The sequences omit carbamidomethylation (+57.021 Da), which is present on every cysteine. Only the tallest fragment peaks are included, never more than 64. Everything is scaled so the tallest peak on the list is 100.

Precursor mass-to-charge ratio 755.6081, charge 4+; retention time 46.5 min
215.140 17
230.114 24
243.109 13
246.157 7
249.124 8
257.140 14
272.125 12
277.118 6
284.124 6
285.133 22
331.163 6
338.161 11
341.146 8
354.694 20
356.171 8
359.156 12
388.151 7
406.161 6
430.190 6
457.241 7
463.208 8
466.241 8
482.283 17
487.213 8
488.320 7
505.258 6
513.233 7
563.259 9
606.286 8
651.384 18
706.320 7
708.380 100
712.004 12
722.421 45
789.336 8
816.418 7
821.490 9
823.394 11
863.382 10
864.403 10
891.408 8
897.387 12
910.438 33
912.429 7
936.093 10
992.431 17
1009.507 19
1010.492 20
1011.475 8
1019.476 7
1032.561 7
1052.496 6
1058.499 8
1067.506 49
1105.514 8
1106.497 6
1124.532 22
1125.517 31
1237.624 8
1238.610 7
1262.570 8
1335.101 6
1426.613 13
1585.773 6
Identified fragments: 246.157 = y2 +AR, 482.283 = y4 +HV, 708.380 = y6 +PE, 354.694 = y6^2, 910.438 = y8 +SD, 1009.507 = y9 +V, 505.258 = y9^2, 1124.532 = y10 +D, 1237.624 = y11 +I, 1067.506 = y20^2, 712.004 = y20^3, 230.114 = b3 +SAA, 359.156 = b4 +E, 430.190 = b5 +A, 1058.499 = y20-H2O^2, 341.146 = b4-H2O, 513.233 = b6-H2O, 331.163 = a4, 243.109 = int. AGN, 249.124 = int. FE-CO, 272.125 = int. AAE, 277.118 = int. FE, 463.208 = int. PGNGH
Suggested sequence: SAAEATAGNLPGNGHSAFEIDVSDPEHVAR
Chance of being right: 0.90
Other candidates: none
Calculated mass: 3018.4068 Da
Mass error: -1.1 ppm
Backbone bonds with an ion: 11 of 29
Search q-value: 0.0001
Precursor neutral mass: 3018.403 Da
Order not shown by the fragments: S1-A3, T6-L10, P11-E19, S23-D24, P25-E26, H27-V28, A29-R30

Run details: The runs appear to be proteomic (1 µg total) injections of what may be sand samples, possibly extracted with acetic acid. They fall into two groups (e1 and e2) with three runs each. Digest: trypsin. Precursor fragmentation: HCD.